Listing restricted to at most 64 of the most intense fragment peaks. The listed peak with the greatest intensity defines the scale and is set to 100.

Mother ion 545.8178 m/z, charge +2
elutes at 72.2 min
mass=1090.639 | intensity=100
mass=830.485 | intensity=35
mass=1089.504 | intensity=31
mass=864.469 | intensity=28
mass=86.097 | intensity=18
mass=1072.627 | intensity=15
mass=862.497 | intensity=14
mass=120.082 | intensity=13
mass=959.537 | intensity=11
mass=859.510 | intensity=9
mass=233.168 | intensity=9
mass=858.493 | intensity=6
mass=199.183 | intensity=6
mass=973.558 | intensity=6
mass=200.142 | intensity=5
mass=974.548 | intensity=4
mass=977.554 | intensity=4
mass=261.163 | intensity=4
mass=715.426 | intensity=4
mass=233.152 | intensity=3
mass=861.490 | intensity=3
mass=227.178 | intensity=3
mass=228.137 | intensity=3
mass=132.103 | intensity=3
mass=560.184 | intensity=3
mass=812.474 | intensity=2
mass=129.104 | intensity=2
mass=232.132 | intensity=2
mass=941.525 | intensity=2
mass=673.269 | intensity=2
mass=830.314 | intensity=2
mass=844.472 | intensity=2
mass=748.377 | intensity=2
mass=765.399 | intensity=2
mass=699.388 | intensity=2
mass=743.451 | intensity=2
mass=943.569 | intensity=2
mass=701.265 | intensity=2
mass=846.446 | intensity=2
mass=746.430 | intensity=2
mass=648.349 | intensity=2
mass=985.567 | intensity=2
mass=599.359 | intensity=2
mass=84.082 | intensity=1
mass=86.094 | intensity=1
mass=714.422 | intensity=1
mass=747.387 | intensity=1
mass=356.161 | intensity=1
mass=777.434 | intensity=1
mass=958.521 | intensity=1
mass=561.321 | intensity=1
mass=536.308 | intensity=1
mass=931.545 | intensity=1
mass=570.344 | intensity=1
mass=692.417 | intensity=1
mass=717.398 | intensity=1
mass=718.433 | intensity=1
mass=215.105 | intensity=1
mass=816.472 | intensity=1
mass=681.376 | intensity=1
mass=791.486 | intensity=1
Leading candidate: FLSGRSPLTL
Confidence: 99%
PTMs: none
Theoretical neutral mass: 1089.6182 Da
Error: +2.6 ppm
Cleavages seen: 7 of 9
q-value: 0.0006
Species: Homo sapiens
Measured neutral mass: 1089.621 Da
Order not fixed by the main ion series: G4-R5, P7-L8
Assignments: imm(L/I) at 86.10; imm(F) at 120.08; y1 at 132.10; y2 at 233.15; a2 at 233.17; b2 at 261.16; b5 at 561.32; b6 at 648.35; y7 at 743.45; y8-H2O at 812.47; y8 at 830.49; b8 at 858.49; a9 at 931.55; b9-H2O at 941.53; y9 at 943.57; b9 at 959.54; prec at 1090.64

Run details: Biological source: Homo sapiens. Conditions of this sample: run type: fraction series; strain: SK-N-MC expressing HLA-A*02:01; material: cells; health: Ewing sarcoma; treatment: untreated; extract: HLA class I peptides (bb7.2 immunoprecipitation); fraction: 6. Sample preparation did not include digestion with a protease. Instrument for these spectra: Orbitrap Fusion.